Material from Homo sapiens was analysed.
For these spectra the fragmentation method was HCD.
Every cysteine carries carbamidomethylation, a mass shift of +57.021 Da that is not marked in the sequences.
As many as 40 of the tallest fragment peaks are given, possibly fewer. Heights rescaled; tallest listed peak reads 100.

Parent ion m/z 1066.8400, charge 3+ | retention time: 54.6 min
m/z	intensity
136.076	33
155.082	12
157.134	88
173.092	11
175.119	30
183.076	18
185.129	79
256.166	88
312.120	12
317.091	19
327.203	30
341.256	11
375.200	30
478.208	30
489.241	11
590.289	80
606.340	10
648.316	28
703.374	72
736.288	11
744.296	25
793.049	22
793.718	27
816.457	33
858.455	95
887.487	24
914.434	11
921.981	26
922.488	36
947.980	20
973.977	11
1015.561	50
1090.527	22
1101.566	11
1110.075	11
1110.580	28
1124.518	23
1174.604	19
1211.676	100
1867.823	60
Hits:
#1 [Carbamyl]-CSQEAKKSAYCPYSHFPVGAALLTQEGR (prob. 90%)
PTMs: carbamylation on the N-terminus; Molecular formula: C138H212N40O44S2; Calculated monoisotopic mass: 3197.5023 Da; Mass error: -1.3 ppm; Intensity explained: 44%; Protein match: Cytidine deaminase (CDA, P32320); Location: 21-48; Neutral mass: 3197.498 Da
Annotated peaks:
175.119: y1 +R
489.241: y4 +QEG
590.289: y5 +T
703.374: y6 +L
816.457: y7 +L
887.487: y8 +A
1015.561: y10 +GA
1211.676: y12 +PV
606.340: y12 2+
921.981: y17 2+
256.166: internal AAL
136.076: Imm-Y
922.488: y17 2+ M+1